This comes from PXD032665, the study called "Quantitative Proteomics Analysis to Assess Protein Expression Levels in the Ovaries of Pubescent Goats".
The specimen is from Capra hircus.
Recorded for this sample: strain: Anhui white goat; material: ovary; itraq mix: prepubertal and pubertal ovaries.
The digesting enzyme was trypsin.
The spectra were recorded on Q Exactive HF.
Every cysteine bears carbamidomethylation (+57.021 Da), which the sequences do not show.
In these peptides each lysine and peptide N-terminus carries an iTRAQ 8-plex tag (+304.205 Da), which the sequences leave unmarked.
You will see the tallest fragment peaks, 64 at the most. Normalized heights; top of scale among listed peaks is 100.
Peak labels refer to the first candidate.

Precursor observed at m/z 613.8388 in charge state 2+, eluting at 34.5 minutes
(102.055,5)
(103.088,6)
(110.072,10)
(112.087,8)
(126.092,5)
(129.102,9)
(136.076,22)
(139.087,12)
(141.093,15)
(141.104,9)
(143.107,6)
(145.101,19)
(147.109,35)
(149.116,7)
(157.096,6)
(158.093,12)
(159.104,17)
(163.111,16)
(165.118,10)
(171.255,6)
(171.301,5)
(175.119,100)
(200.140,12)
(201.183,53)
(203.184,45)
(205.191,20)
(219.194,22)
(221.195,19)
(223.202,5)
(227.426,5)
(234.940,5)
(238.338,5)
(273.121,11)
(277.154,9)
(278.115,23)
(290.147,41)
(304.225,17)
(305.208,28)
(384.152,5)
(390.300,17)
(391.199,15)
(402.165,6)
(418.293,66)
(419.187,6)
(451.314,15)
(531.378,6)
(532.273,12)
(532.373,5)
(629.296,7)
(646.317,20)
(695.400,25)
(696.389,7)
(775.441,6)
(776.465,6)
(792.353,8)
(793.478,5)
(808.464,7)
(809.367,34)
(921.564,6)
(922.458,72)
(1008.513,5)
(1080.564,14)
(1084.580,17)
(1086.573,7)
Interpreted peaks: imm E = 102.06, imm R-NH3 = 112.09, imm Y = 136.08, y1-NH3 = 158.09, y1 = 175.12, y2-NH3 = 273.12, y2 = 290.15, a1 = 390.30, YNI internal = 391.20, y3-NH3 = 402.17, b1 = 418.29, y3 = 419.19, y4 = 532.27, y5-NH3 = 629.30, y5 = 646.32, b3 = 695.40, y6-NH3 = 792.35, y6 = 809.37
Assignment: IYNIEDR (confidence 0.99)
Modifications: only the fixed ones | Elemental formula: C47[13C]7H87N14[15N]O17 | Monoisotopic mass: 1225.6610 Da | Precursor error: +1.7 ppm | Protein: [histone H3]-dimethyl-L-lysine(36) demethylase (KDM2A, A0A452F6V9) | Species: Capra hircus